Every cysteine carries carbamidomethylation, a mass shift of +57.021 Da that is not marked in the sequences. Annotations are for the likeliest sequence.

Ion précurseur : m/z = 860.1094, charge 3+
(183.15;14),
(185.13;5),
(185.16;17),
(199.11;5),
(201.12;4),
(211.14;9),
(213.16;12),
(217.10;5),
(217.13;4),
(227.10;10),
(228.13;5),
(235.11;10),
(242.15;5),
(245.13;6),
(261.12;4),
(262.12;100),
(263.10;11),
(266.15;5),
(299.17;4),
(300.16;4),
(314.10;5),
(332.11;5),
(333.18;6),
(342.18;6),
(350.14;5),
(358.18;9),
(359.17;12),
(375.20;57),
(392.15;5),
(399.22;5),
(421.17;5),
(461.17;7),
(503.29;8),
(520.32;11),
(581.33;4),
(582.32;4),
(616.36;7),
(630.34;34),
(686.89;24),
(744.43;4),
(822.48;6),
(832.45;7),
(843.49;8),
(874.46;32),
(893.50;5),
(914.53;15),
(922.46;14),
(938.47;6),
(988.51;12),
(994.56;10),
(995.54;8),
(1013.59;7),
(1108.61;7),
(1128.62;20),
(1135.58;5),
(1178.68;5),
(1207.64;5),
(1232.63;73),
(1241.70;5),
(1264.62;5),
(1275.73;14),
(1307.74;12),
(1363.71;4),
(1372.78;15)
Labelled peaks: 581.33 is y5 | 822.48 is y7 | 893.50 is y8 | 994.56 is y9 | 1178.68 is y11 | 1275.73 is y12 | 1372.78 is y13 | 686.89 is y13 2+ | 213.16 is b2 | 399.22 is b4 | 185.16 is a2
Likeliest peptide: VLADYAAQMENPPALTAQLFSSLK
Confidence: 0.90
Modifications: none
Molecular formula: C116H184N28O36S
Calculated monoisotopic mass: 2577.3149 Da
Backbone bonds with an ion: 9 of 23
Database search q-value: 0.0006
Organism: Cupriavidus metallidurans
Neutral mass: 2577.306 Da
Order not shown by the fragments: V1-L2, A3-D4, Y5-N11, A14-L15, Q18-L19, F20-K24
Further peaks fit a co-eluting peptide: FNLIPFNPFPESGLK/2 at m/z 860.46, with 262.12 is b2 | 375.20 is b3 | 630.34 is y6 | 874.46 is y8 | 988.51 is y9 | 1135.58 is y10 | 1232.63 is y11

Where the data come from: The sample was taken from Cupriavidus metallidurans CH34. Sample conditions: medium: Tris-buffered mineral salt medium with sodium gluconate. Cleavage enzyme: trypsin. Instrument: Orbitrap Exploris 480 (fragmentation by HCD).